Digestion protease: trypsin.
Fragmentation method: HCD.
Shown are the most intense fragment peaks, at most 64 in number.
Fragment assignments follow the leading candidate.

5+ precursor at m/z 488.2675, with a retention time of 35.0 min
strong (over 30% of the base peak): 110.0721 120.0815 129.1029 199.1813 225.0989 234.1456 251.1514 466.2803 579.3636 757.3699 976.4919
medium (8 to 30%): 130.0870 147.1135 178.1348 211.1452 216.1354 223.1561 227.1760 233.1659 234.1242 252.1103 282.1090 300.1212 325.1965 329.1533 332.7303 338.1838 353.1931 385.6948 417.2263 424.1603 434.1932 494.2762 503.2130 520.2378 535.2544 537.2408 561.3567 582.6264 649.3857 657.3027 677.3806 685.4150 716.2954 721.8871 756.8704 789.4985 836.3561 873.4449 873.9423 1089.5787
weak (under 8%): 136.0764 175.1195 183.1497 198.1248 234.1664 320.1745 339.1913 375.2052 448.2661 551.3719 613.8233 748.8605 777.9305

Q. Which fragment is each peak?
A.
y1 +K	147.1135
y2 +S	234.1456
y5 +NGD	520.2378
y6 +H	657.3027
y6++	329.1533
y7++ +L	385.6948
y10++ +PSD	535.2544
y15++	873.4449
y15+++	582.6264
b2 +LI	227.1760
b5 +KSH	579.3636
b7 +LP	789.4985
y1-H2O	129.1029
y1-NH3	130.0870
y2-H2O	216.1354
y5-NH3	503.2130
y5-NH3++	252.1103
b5-H2O	561.3567
a2	199.1813
a5	551.3719
int LP-CO	183.1497
int LP	211.1452
int HL-CO	223.1561
int SH	225.0989
int HL	251.1514
int PSD-H2O	282.1090
int PSD	300.1212
int YR	320.1745
int SHL	338.1838
int KSH	353.1931
int PYR	417.2263
int HNGD	424.1603
int IKSH	466.2803
int PYRFL	677.3806
imm. H	110.0721
imm. F	120.0815
imm. Y	136.0764
y15++ isotope	873.9423

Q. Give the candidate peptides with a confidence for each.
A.
1. LIKSHLPYRFLPSDLHNGDSK, 0.99